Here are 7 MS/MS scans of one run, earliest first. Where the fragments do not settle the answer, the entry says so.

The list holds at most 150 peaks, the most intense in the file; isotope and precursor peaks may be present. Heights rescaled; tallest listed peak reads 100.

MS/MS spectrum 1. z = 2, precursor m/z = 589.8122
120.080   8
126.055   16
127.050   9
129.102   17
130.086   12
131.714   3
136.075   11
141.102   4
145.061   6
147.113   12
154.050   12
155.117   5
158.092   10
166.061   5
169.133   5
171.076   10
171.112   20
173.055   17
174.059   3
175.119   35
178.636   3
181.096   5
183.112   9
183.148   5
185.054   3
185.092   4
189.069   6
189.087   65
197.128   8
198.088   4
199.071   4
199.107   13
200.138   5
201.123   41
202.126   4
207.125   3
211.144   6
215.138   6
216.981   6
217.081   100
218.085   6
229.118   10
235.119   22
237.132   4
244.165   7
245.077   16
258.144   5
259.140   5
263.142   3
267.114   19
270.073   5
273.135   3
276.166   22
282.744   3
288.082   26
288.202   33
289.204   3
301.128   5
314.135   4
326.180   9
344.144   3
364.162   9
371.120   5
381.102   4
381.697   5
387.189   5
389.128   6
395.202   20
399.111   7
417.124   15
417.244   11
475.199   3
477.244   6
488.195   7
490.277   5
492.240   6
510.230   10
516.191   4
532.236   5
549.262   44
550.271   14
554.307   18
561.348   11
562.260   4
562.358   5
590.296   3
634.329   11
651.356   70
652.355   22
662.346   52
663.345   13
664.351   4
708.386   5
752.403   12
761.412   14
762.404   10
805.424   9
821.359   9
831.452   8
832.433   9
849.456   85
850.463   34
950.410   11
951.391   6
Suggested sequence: SELPTPHEIR
Probability: 99%
Not ruled out: n/a
Mass error: +0.6 ppm; Cleavages seen: 8 of 9; Taxon: Proteus mirabilis
Peak assignments: [(158.092, "y1-NH3"), (175.119, "y1"), (189.087, "a2"), (199.071, "b2-H2O"), (217.081, "b2"), (218.085, "b2 iso1"), (288.202, "y2"), (289.204, "y2 iso1"), (326.180, "y5²⁺"), (364.162, "int. PHE"), (417.244, "y3"), (477.244, "int. PHEI"), (554.307, "y4"), (562.260, "int. PTPHE"), (634.329, "y5-NH3"), (651.356, "y5"), (652.355, "y5 iso1"), (752.403, "y6"), (831.452, "y7-H2O"), (832.433, "y7-NH3"), (849.456, "y7"), (850.463, "y7 iso1")]

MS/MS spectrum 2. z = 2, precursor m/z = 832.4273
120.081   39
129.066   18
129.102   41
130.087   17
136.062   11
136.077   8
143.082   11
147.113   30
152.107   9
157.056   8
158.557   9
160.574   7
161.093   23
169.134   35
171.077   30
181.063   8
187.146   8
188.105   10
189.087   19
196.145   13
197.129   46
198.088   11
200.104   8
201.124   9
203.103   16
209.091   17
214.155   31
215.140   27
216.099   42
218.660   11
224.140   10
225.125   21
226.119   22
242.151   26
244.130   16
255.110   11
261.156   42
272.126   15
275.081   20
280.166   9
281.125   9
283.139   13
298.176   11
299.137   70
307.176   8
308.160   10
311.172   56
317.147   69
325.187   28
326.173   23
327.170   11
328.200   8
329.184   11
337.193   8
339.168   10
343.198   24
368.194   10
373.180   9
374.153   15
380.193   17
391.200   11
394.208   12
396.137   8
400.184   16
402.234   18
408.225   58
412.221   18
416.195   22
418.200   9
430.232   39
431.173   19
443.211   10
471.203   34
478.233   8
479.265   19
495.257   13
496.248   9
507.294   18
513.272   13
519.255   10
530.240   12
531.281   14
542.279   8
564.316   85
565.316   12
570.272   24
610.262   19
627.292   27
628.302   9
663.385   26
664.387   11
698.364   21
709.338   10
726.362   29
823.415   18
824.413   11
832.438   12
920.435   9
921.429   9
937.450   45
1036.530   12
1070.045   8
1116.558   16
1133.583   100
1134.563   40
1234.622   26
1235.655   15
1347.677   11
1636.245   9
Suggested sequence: TSQLTPVNC[Carbamidomethyl]VGVFNK
Probability: 99%
Not ruled out: n/a
Mass error: +0.1 ppm; Cleavages seen: 13 of 14; Taxon: Proteus mirabilis
Peak assignments: [(120.081, "imm. F"), (129.102, "y1-H2O"), (130.087, "y1-NH3"), (147.113, "y1"), (161.093, "a2"), (169.134, "int. PV-CO"), (171.077, "b2-H2O"), (187.146, "int. LT-CO"), (188.105, "int. SQ-CO"), (189.087, "b2"), (197.129, "int. PV"), (198.088, "int. SQ-H2O"), (214.155, "int. QL-CO"), (215.140, "int. LT"), (216.099, "int. SQ"), (242.151, "int. QL"), (244.130, "y2-NH3"), (261.156, "y2"), (275.081, "int. NC[Carbamidomethyl]"), (280.166, "int. TPV-H2O"), (298.176, "int. TPV"), (299.137, "b3-H2O"), (311.172, "int. PVN"), (317.147, "b3"), (325.187, "int. QLT-H2O"), (329.184, "int. SQL"), (343.198, "int. QLT"), (374.153, "int. VNC[Carbamidomethyl]"), (391.200, "y3-NH3"), (402.234, "a4"), (408.225, "y3"), (412.221, "b4-H2O"), (416.195, "int. C[Carbamidomethyl]VGV"), (430.232, "b4"), (431.173, "int. NC[Carbamidomethyl]VG"), (471.203, "int. PVNC[Carbamidomethyl]"), (507.294, "y4"), (513.272, "b5-H2O"), (531.281, "b5"), (564.316, "y5"), (565.316, "y5 iso1"), (570.272, "int. PVNC[Carbamidomethyl]V"), (627.292, "int. PVNC[Carbamidomethyl]VG"), (663.385, "y6"), (664.387, "y6 iso1"), (823.415, "y7"), (824.413, "y7 iso1"), (920.435, "y8-NH3"), (937.450, "y8"), (1036.530, "y9"), (1116.558, "y10-NH3"), (1133.583, "y10"), (1234.622, "y11")]

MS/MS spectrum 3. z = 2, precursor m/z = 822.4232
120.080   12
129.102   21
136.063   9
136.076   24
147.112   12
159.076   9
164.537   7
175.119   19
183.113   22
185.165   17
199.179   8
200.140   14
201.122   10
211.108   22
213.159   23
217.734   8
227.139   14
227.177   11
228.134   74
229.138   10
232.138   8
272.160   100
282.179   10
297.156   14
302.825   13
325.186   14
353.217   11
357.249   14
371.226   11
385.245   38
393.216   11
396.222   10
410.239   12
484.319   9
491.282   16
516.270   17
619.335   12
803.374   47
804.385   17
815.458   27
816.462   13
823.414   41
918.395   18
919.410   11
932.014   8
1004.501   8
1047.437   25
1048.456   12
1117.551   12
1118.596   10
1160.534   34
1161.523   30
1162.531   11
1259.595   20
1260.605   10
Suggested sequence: SAILVLEDGTEFHGR
Probability: 99%
Not ruled out: n/a
Mass error: +0.2 ppm; Cleavages seen: 10 of 14; Taxon: Proteus mirabilis
Peak assignments: [(120.080, "imm. F"), (159.076, "b2"), (175.119, "y1"), (232.138, "y2"), (272.160, "b3"), (357.249, "a4"), (385.245, "b4"), (484.319, "b5"), (516.270, "y4"), (803.374, "y7"), (804.385, "y7 iso1"), (918.395, "y8"), (1047.437, "y9"), (1160.534, "y10"), (1259.595, "y11"), (1260.605, "y11 iso1")]

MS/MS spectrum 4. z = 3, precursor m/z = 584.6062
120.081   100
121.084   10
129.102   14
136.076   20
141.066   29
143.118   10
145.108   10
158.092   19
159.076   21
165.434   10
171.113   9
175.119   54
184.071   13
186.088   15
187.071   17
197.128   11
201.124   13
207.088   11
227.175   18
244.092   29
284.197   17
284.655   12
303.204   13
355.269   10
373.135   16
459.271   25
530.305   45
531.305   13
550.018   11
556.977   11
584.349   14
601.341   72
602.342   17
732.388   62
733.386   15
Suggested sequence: GENEEINSFMAANAVR
Probability: 90%
Not ruled out: n/a
Mass error: +1.3 ppm; Cleavages seen: 6 of 15; Taxon: Proteus mirabilis
Peak assignments: [(120.081, "imm. F"), (121.084, "imm. F iso1"), (143.118, "int. AV-CO"), (158.092, "y1-NH3"), (159.076, "a2"), (171.113, "int. AV"), (175.119, "y1"), (186.088, "int. AN"), (187.071, "b2"), (244.092, "int. EN"), (373.135, "int. ENE"), (459.271, "y4"), (530.305, "y5"), (531.305, "y5 iso1"), (601.341, "y6"), (602.342, "y6 iso1"), (732.388, "y7"), (733.386, "y7 iso1")]

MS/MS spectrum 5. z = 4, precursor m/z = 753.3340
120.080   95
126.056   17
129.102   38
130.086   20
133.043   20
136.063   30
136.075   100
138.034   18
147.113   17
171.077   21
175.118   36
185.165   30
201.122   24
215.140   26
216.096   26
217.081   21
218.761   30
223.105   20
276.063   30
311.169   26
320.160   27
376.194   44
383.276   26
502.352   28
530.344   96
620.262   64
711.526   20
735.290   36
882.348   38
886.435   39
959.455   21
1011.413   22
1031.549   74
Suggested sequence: RIIFPSTSEVYGMC[Carbamidomethyl]DDKEFDEDNSR
Probability: 90%
Not ruled out: n/a
Mass error: -1.7 ppm; Cleavages seen: 7 of 24; Taxon: Proteus mirabilis
Peak assignments: [(120.080, "imm. F"), (133.043, "imm. C(cam)"), (136.075, "imm. Y"), (175.118, "y1"), (217.081, "int. SE"), (276.063, "int. C[Carbamidomethyl]D"), (320.160, "int. VYG"), (376.194, "y3"), (383.276, "b3"), (502.352, "a4"), (530.344, "b4"), (620.262, "y5"), (735.290, "y6"), (1031.549, "b9")]

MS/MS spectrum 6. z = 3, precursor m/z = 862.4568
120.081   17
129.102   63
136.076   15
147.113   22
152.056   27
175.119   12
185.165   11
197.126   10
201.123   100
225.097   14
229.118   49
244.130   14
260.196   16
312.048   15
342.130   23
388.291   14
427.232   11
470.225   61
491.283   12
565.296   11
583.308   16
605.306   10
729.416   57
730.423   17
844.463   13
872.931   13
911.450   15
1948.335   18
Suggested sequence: DILSHTIGINHNDELALPEDKLK
Probability: 60%
Not ruled out: n/a
Peak assignments: [(129.102, "y1-H2O"), (147.113, "y1"), (201.123, "a2"), (229.118, "b2"), (260.196, "y2"), (342.130, "int. PED"), (388.291, "y3"), (470.225, "int. PEDK"), (583.308, "int. PEDKL"), (729.416, "y6"), (730.423, "y6 iso1")]

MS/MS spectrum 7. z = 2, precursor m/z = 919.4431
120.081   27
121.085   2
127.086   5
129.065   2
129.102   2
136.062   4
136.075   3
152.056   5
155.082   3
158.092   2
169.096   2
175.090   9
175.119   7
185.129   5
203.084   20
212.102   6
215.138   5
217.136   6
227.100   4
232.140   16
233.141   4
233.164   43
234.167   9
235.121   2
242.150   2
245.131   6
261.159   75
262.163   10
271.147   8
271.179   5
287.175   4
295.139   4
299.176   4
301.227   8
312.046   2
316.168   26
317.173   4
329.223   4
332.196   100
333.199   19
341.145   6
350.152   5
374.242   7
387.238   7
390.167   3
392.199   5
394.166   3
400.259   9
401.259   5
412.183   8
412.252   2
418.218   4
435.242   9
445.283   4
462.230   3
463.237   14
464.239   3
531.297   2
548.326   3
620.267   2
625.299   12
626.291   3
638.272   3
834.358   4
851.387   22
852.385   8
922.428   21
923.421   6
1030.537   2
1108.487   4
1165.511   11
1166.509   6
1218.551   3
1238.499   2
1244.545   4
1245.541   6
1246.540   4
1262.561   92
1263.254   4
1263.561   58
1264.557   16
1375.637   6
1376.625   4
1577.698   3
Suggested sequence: FIAMLPGGEAPEYTEGR
Probability: 99%
Not ruled out: n/a
Mass error: +0.0 ppm; Cleavages seen: 12 of 16; Taxon: Proteus mirabilis
Peak assignments: [(120.081, "imm. F"), (121.085, "imm. F iso1"), (127.086, "int. PG-CO"), (136.075, "imm. Y"), (155.082, "int. PG"), (158.092, "y1-NH3"), (169.096, "int. AP"), (175.090, "int. AM-CO"), (175.119, "y1"), (185.129, "int. IA"), (203.084, "int. AM"), (212.102, "int. PGG"), (217.136, "int. ML-CO"), (227.100, "int. PE"), (232.140, "y2"), (233.141, "y2 iso1"), (233.164, "a2"), (234.167, "a2 iso1"), (245.131, "int. ML"), (261.159, "b2"), (262.163, "b2 iso1"), (316.168, "int. IAM"), (317.173, "int. IAM iso1"), (332.196, "b3"), (333.199, "b3 iso1"), (341.145, "int. PGGE"), (390.167, "int. PEY"), (412.183, "int. PGGEA"), (435.242, "a4"), (462.230, "y4"), (463.237, "b4"), (464.239, "b4 iso1"), (625.299, "y5"), (834.358, "y7-NH3"), (851.387, "y7"), (852.385, "y7 iso1"), (922.428, "y8"), (1108.487, "y10"), (1165.511, "y11"), (1166.509, "y11 iso1"), (1244.545, "y12-H2O"), (1245.541, "y12-NH3"), (1246.540, "y12-NH3 iso1"), (1262.561, "y12"), (1263.561, "y12 iso1"), (1264.557, "y12 iso2"), (1375.637, "y13")]

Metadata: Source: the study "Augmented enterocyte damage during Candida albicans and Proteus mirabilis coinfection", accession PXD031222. Species in the dataset: Candida albicans and Proteus mirabilis HI4320. The sample: strain: HI4320; medium: KBM cell culture medium; treatment: none (unconditioned medium); time: 5 h. Cleavage enzyme: trypsin. MS instrument: Q Exactive HF.